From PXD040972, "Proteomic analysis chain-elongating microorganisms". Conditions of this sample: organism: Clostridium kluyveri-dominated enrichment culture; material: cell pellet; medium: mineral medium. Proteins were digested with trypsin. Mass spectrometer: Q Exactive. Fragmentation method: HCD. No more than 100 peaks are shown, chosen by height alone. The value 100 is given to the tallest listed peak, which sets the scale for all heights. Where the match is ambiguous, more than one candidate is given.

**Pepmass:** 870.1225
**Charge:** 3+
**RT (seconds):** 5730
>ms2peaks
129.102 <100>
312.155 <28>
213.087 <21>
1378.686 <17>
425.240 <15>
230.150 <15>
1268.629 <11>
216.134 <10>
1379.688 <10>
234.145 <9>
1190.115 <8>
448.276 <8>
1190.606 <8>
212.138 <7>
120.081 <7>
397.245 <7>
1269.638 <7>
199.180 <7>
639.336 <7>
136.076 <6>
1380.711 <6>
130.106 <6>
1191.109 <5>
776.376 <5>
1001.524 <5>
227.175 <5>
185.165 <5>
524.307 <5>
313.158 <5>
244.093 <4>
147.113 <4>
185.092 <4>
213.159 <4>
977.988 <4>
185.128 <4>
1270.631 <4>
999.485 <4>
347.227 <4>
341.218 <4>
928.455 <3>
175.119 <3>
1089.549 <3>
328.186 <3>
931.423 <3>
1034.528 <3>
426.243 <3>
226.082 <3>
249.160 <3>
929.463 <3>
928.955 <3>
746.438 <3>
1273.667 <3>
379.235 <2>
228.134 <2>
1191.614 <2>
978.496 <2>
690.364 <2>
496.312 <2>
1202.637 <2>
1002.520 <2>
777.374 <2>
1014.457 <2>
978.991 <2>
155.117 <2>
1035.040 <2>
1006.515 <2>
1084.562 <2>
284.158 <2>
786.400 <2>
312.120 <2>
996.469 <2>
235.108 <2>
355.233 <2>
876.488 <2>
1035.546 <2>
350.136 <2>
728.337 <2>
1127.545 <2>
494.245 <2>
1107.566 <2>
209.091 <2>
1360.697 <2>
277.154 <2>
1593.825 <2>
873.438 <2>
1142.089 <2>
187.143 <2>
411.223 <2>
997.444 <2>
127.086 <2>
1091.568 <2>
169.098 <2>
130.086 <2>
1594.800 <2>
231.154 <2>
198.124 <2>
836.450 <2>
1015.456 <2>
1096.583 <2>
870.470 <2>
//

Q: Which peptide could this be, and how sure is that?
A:
  TKPDVIVDFSKPSSTMENALTISK (0.99)

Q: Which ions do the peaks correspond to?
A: Imm-F 120.081; y1-H2O 129.102; y1-NH3 130.086; y1-H2O iso1 130.106; y1 147.113; b2-H2O 212.138; y2-H2O 216.134; b2 230.150; b2 iso1 231.154; y2 234.145; internal-PDV 312.155; internal-PDV iso1 313.158; internal-DVI 328.186; y3 347.227; internal-DFS 350.136; internal-PDVI 425.240; internal-PDVI iso1 426.243; y4 448.276; internal-PDVIV 524.307; internal-PDVIVD 639.336; y7 746.438; y17^2 928.455; y17^2 iso1 928.955; y17^2 iso2 929.463; y18^2 977.988; y18^2 iso1 978.496; y18^2 iso2 978.991; y9 1006.515; y19^2 1034.528; b10-H2O 1084.562; y10-H2O 1089.549; y10 1107.566; y22^2 1190.115; y13-H2O 1360.697; y13 1378.686; y13 iso1 1379.688; y15 1593.825

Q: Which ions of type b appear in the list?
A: b2.

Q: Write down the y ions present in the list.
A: y1, y2, y3, y4, y7, y9, y10, y13, y15, y17, y18, y19 and y22.

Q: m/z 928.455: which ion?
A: m/z 928.455 is identified as y17^2, representing the last 17 residues (DFSKPSSTMENALTISK), charge 2+.

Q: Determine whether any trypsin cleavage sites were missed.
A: None present.